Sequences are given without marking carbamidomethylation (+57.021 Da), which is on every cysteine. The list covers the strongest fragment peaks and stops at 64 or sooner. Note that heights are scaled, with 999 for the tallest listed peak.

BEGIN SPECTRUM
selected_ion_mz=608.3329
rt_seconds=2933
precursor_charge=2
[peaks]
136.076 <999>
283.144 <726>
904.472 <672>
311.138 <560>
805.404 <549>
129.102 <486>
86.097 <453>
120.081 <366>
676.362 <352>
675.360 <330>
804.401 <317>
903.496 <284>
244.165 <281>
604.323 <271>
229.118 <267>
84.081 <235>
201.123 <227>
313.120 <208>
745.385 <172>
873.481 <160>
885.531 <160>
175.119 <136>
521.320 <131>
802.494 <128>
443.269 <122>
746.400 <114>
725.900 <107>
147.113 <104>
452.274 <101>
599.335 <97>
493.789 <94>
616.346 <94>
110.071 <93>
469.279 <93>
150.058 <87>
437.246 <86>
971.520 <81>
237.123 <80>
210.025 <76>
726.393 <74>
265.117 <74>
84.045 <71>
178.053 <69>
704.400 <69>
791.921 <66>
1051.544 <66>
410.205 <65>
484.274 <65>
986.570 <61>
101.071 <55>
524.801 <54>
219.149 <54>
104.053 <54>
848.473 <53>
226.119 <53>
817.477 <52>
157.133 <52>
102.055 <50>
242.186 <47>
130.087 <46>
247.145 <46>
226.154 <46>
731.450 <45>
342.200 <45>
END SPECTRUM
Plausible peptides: {"KHGVVPLATYM": "80%"}
What each peak is: immonium Y at 136.076 | immonium L/I at 86.097 | immonium K-NH3 at 84.081 | y2 at 313.120 | b9-H2O at 885.531 | b5 at 521.320 | b8 at 802.494 | b9-H2O²⁺ at 443.269 | b9²⁺ at 452.274 | immonium H at 110.071 | y1 at 150.058 | b10-H2O²⁺ at 524.801 | immonium M at 104.053 | b7 at 731.450

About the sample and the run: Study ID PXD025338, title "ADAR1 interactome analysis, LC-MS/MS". Biological source: Homo sapiens. Recorded for this sample: strain: HEK-293T; material: cells. For digestion, trypsin was used. Measured on Q Exactive (HCD).